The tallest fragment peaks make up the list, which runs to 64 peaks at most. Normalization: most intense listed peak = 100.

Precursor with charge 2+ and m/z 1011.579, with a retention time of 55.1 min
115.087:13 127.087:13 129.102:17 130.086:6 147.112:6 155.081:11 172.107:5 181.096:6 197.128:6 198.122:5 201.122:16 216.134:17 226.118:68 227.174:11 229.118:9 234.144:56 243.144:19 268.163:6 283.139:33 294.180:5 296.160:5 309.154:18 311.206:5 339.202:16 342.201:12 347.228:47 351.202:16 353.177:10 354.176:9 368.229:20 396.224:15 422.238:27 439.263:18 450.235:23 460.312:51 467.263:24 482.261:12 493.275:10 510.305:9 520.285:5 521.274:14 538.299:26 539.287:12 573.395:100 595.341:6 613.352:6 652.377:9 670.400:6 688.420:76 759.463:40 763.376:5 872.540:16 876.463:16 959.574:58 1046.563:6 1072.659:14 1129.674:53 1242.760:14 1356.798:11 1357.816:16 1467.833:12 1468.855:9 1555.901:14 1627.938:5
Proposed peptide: GPQLAAQNLGISLAN[Deamidated]LLLSK
Estimated probability: 99%
Formula: C90H156N24O28; Calculated mass: 2021.1521 Da; Protein match: Porphobilinogen deaminase (HMBS, P08397); Residues: 326-345; Species: Homo sapiens; Precursor neutral mass: 2021.143 Da
Labelled peaks:
- y1+ +K, 147.11
- y2+ +S, 234.14
- y3+ +L, 347.23
- y4+ +L, 460.31
- y5+ +L, 573.40
- y6+ +N[Deamidated], 688.42
- y7+ +A, 759.46
- y8+ +L, 872.54
- y9+ +S, 959.57
- y10+ +I, 1072.66
- y11+ +G, 1129.67
- y12+ +L, 1242.76
- y13+ +N, 1356.80
- y15+ +AQ, 1555.90
- b2+ +GP, 155.08
- b3+ +Q, 283.14
- b4+ +L, 396.22
- b5+ +A, 467.26
- b6+ +A, 538.30
- y1-H2O+, 129.10
- y1-NH3+, 130.09
- y2-H2O+, 216.13
- y14-NH3+, 1467.83
- b5-NH3+, 450.24
- b6-H2O+, 520.29
- b6-NH3+, 521.27
- b8-NH3+, 763.38
- b11-NH3+, 1046.56
- a2+, 127.09
- a4+, 368.23
- a5+, 439.26
- a6+, 510.31
- int PQ-CO, 198.12
- int IS, 201.12
- int PQ, 226.12
- int LL, 227.17
- int N[Deamidated]L, 229.12
- int PQL, 339.20
- int N[Deamidated]LL, 342.20

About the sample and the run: The biological source of the sample is Homo sapiens. Proteins were subjected to digestion with trypsin. How were the ions fragmented? By HCD.